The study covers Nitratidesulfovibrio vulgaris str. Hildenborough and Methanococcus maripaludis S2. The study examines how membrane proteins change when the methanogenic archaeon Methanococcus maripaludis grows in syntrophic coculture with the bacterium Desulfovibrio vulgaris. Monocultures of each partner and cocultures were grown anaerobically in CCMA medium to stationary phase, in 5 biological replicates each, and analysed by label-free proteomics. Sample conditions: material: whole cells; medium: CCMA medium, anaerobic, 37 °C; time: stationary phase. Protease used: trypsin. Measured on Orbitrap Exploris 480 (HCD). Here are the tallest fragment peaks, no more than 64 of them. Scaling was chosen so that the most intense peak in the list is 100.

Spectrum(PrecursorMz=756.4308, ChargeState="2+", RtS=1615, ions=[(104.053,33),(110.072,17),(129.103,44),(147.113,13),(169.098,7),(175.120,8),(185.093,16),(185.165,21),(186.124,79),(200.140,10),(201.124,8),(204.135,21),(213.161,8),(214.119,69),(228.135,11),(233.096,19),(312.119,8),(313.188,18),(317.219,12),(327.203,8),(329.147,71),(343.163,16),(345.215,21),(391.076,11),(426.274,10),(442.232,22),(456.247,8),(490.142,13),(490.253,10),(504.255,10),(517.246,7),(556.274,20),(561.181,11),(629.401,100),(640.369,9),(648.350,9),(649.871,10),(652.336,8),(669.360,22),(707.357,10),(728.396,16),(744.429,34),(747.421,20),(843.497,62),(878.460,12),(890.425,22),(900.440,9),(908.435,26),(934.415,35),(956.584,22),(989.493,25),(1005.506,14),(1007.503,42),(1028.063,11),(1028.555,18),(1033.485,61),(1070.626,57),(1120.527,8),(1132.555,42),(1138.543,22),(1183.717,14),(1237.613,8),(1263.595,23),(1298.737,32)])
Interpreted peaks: 147.113 [y(1) +K] | 204.135 [y(2) +G] | 317.219 [y(3) +I] | 629.401 [y(6) +PSK] | 744.429 [y(7) +D] | 843.497 [y(8) +V] | 956.584 [y(9) +I] | 1070.626 [y(10) +N] | 1183.717 [y(11) +I] | 1298.737 [y(12) +D] | 649.871 [y(12) 2+] | 214.119 [b(2) +NV] | 329.147 [b(3) +D] | 442.232 [b(4) +I] | 556.274 [b(5) +N] | 669.360 [b(6) +I] | 129.103 [y(1)-H2O] | 312.119 [b(3)-NH3] | 652.336 [b(6)-NH3] | 186.124 [a(2)] | 747.421 [parent-H2O 2+] | 185.093 [int. PS] | 185.165 [int. IV-CO] | 200.140 [int. IN-CO] | 213.161 [int. IV] | 228.135 [int. IN] | 313.188 [int. PSK] | 327.203 [int. NIV] | 343.163 [int. DIN] | 426.274 [int. PSKI] | 456.247 [int. DINI]
Likeliest peptide: NVDINIVDPSKIGK
Assignment confidence: 99%
PTMs: none
Elemental formula: C66H114N18O22
Theoretical neutral mass: 1510.8355 Da
Matched intensity: 59%
Cleavages seen: 10 of 13
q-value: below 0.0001
Protein: Uncharacterized protein (MMP0292, Q6M0H8)
Location: 38-51
Species: Methanococcus maripaludis
Residues whose order the peaks leave open: N1-V2, P9-K11